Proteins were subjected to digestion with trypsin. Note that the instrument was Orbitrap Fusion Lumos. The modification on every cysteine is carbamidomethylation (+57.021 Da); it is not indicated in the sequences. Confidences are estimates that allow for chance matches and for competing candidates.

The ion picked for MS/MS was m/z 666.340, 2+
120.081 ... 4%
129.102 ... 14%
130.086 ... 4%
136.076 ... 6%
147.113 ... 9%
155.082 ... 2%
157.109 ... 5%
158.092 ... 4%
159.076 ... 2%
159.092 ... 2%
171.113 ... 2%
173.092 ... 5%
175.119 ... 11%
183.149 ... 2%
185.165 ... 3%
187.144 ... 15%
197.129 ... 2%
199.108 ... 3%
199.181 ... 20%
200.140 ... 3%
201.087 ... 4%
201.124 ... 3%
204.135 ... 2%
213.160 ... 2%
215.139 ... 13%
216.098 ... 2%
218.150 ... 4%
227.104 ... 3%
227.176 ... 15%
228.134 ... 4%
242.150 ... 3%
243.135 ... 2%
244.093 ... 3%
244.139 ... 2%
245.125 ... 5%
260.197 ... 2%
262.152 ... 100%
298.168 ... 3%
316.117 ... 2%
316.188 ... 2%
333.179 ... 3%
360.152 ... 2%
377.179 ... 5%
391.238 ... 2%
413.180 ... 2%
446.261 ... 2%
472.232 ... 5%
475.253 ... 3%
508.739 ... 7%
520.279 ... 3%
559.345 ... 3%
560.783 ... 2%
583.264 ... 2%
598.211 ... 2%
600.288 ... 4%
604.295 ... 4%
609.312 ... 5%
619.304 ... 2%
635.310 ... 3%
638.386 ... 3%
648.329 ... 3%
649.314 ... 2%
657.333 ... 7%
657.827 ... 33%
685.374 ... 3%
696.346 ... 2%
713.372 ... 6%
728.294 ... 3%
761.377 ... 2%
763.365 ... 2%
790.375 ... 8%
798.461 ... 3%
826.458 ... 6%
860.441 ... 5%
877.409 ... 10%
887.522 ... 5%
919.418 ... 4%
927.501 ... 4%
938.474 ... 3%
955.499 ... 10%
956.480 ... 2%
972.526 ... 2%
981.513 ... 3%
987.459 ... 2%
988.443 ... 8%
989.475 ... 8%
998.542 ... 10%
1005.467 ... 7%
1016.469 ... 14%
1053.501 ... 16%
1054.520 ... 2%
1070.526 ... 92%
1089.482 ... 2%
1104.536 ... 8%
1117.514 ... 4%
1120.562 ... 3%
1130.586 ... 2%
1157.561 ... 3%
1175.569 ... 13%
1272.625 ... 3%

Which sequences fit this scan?
EIEDLLLEDSR (95%)

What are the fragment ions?
y1-H2O 157.109 | y1-NH3 158.092 | y1 175.119 | a2 215.139 | b2 243.135 | y2-H2O 244.139 | y2-NH3 245.125 | y2 262.152 | y3-NH3 360.152 | y3 377.179 | b5 600.288 | y5 619.304 | parent-H2O++ 657.333 | parent-NH3++ 657.827 | a6 685.374 | b6 713.372 | a7 798.461 | b7 826.458 | a8 927.501 | b8 955.499 | b9 1070.526 | b10 1157.561
Likely co-fragmented peptide: LLVQNQDEMLK, charge 2, m/z 665.86; its peaks: y1 147.113 | b2 227.176 | y2 260.197 | y3 391.238 | y4 520.279 | y5 635.310 | y6 763.365 | y7 877.409 | y8 1005.467 | y9 1104.536